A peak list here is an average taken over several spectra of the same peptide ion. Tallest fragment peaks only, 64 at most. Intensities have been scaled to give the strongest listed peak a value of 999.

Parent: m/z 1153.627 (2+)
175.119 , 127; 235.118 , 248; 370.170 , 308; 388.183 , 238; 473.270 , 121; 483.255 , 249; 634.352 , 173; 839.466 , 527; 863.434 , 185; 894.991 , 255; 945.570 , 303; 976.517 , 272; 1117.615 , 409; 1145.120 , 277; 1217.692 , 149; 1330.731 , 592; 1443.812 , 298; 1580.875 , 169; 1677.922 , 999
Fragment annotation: y1 = 175.12, internal-PH = 235.12, b5-H2O = 370.17, b5 = 388.18, b6-H2O = 483.26, y6 = 634.35, y16²⁺ = 839.47, b9 = 863.43, y17-NH3²⁺ = 894.99, y9 = 945.57, b10 = 976.52, y11 = 1117.62, prec-NH3²⁺ = 1145.12, y13 = 1330.73, y14 = 1443.81, y15 = 1580.88, y16 = 1677.92
Putative peptide: GTTGAIQPHINVGDVLVTTASVR
Confidence: highly likely, 90%
Mods: none | Chemical formula: C99H168N30O33 | Theoretical neutral mass: 2305.2390 Da | Matched intensity: 95% | Protein: Uridine phosphorylase (udp, P12758) | Residues: 93-115

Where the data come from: Origin (species): Escherichia coli. These are HCD spectra.